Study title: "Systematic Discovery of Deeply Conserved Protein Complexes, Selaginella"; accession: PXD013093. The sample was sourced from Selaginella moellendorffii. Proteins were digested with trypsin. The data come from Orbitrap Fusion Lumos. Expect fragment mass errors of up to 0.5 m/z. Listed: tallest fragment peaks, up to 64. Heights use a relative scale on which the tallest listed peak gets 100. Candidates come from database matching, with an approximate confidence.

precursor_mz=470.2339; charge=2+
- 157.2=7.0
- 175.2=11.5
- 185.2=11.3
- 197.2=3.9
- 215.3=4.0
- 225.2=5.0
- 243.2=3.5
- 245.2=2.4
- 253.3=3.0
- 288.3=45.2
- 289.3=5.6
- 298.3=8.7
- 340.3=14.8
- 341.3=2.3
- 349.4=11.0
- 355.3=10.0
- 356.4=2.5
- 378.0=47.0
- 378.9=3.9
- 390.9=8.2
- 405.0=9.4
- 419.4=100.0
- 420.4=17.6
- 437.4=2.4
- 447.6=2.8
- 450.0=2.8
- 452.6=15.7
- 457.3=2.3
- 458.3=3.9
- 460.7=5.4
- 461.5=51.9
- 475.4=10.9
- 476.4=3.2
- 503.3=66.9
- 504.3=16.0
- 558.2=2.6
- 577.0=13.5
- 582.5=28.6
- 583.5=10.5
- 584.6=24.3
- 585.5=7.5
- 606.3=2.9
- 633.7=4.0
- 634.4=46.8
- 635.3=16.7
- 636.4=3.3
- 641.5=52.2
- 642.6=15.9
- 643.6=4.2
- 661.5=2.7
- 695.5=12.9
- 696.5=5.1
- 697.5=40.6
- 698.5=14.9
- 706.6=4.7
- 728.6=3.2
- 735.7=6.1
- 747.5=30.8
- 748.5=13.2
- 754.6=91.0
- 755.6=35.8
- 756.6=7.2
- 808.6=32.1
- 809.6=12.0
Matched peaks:
m/z 419.4: y(3)
m/z 503.3: b(4)-H2O
m/z 461.5: precursor-H2O++
m/z 634.4: b(5)-H2O
m/z 288.3: y(2)
m/z 697.5: y(5)
m/z 747.5: b(6)-H2O
m/z 582.5: y(4)
m/z 420.4: y(3) M+1
m/z 635.3: b(5)-H2O M+1
m/z 504.3: b(4)-H2O M+1
m/z 698.5: y(5) M+1
m/z 340.3: b(3)-H2O
m/z 748.5: b(6)-H2O M+1
m/z 175.2: y(1)
m/z 349.4: y(5)++
m/z 583.5: y(4) M+1
m/z 157.2: y(1)-H2O
m/z 225.2: b(2)-H2O
m/z 215.3: a(2)
m/z 243.2: b(2)
Best match: EIDYMLR - very likely
Modifications: none | Formula: C41H66N10O13S | Calculated mass: 938.4532 Da | Precursor mass error: +0.1 ppm | Intensity explained: 52% | From protein: Ribulose bisphosphate carboxylase small subunit, chloroplastic (RBCS, D8T7L5) | Protein positions: 87-93 | Protein's organism: Selaginella moellendorffii | Observed mass: 938.453 Da